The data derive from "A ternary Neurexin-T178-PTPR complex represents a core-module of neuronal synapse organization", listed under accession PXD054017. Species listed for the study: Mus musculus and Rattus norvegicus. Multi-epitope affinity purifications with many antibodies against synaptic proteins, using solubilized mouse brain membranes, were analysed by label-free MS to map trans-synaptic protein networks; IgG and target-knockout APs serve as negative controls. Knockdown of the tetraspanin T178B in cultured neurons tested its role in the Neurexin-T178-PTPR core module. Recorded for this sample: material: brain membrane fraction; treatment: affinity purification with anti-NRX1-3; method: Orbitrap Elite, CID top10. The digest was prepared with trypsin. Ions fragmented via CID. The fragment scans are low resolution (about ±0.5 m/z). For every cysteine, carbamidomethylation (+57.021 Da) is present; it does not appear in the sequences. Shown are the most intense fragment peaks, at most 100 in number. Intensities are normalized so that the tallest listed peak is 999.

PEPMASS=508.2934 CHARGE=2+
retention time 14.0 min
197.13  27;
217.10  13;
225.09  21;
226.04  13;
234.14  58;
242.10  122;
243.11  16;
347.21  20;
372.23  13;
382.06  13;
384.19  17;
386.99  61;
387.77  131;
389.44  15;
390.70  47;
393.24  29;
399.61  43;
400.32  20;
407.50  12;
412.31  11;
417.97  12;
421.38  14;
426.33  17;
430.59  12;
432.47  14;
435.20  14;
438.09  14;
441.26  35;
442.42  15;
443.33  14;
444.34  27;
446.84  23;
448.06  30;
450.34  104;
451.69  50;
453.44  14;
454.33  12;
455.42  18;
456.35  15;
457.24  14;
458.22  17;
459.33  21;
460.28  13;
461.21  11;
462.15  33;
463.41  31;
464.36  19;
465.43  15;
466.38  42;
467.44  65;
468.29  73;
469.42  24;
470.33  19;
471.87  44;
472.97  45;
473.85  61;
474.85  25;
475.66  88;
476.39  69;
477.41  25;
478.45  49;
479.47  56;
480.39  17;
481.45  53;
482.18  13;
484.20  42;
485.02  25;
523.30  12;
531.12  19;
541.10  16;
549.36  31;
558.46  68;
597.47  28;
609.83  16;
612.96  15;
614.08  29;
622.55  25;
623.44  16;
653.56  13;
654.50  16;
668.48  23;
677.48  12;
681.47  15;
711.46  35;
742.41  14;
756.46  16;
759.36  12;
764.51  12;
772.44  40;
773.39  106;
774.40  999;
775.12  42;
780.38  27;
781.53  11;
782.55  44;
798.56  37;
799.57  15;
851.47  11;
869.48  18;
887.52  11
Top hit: LKPQVSESK
Posterior probability: 99%
Alternative assignments: n/a
Modified residues: none
Molecular formula: C44H78N12O15
Theoretical neutral mass: 1014.5710 Da
Error: +1.3 ppm
Matched intensity: 38%
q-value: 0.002
Protein: Acyl-coenzyme A thioesterase 8 (Acot8, P58137)
Residues: 311-319
Fragment matches: 234.14 = y2, 774.40 = y7, 387.77 = y7++, 242.10 = b2, 467.44 = b4, 782.55 = b7, 450.34 = y4 or b4-NH3